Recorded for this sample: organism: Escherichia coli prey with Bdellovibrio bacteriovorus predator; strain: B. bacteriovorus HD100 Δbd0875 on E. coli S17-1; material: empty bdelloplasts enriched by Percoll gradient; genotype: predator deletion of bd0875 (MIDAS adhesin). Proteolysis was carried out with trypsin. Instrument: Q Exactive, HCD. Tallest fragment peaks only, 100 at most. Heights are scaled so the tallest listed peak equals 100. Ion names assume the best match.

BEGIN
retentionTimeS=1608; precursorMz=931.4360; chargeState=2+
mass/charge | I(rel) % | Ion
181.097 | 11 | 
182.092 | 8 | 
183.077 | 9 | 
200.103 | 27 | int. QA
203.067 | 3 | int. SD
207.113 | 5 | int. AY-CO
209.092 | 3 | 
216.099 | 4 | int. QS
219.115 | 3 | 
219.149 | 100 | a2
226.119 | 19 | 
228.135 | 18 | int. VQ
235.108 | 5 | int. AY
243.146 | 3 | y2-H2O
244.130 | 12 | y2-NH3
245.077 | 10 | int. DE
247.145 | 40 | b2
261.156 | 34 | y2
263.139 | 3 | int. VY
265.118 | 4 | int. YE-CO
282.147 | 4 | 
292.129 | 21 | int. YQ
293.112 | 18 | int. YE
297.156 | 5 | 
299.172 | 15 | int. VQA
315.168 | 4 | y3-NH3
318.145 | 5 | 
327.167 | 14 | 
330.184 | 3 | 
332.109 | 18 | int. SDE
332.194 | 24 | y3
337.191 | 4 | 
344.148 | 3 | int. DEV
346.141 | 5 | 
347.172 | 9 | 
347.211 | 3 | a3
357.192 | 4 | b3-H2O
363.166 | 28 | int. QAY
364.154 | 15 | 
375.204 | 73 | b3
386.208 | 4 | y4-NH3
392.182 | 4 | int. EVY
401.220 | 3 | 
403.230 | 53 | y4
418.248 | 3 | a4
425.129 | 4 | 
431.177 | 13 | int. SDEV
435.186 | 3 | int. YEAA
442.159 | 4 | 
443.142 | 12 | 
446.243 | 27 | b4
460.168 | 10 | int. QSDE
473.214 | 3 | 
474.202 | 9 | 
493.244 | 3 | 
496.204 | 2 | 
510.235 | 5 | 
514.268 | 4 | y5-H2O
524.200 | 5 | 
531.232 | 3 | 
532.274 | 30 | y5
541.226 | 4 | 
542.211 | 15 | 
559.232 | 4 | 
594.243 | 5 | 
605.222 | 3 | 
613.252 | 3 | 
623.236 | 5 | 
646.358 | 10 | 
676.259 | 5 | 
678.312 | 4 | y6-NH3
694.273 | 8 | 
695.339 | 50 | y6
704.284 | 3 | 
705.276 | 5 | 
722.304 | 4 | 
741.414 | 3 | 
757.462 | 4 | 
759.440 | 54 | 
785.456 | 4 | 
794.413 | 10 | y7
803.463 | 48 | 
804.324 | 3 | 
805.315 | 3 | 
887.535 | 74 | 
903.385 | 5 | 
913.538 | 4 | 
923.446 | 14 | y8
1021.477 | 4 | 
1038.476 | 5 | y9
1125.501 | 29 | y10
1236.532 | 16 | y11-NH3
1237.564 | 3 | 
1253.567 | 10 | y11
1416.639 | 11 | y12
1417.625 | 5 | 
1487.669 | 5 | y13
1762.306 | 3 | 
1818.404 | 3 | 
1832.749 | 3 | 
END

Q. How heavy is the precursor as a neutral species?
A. Evaluating 2 × (m/z − 1.00728) gives 1860.857 Da.

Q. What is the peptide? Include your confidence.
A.
- FVQAYQSDEVYEAANK | near certain, 99%